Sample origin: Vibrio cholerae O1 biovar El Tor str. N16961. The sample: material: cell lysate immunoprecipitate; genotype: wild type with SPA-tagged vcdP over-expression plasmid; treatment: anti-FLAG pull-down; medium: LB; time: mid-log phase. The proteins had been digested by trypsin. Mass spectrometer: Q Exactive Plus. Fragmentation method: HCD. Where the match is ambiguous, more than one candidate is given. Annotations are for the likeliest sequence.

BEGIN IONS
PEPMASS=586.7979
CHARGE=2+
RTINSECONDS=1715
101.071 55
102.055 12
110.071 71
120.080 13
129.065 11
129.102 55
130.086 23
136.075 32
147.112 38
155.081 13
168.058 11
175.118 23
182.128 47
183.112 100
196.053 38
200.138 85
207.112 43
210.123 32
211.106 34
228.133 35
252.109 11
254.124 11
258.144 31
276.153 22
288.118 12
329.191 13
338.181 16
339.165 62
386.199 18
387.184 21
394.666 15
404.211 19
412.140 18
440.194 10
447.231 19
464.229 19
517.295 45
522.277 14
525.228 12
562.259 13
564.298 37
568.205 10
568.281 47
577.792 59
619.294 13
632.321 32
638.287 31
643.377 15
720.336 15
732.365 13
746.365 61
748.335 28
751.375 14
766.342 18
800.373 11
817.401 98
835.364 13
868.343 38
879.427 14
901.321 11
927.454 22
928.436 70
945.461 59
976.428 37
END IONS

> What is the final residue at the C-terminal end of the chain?
Lysine (K).

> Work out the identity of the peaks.
147.112 -> y1+ +K; 276.153 -> y2+ +E; 404.211 -> y3+ +Q; 517.295 -> y4+ +L; 632.321 -> y5+ +D; 746.365 -> y6+ +N; 817.401 -> y7+ +A; 945.461 -> y8+ +Q; 228.133 -> b2+ +QV; 129.102 -> y1-H2O+; 130.086 -> y1-NH3+; 258.144 -> y2-H2O+; 386.199 -> y3-H2O+; 387.184 -> y3-NH3+; 800.373 -> y7-NH3+; 927.454 -> y8-H2O+; 928.436 -> y8-NH3+; 464.229 -> y8-H2O++; 210.123 -> b2-H2O+; 211.106 -> b2-NH3+; 338.181 -> b3-H2O+; 339.165 -> b3-NH3+; 638.287 -> b6-H2O+; 751.375 -> b7-H2O+; 879.427 -> b8-H2O+; 101.071 -> a1+; 200.138 -> a2+; 577.792 -> parent-H2O++; 102.055 -> immonium E

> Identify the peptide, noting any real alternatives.
QVQANDLQEK
Confidence: very high, 99%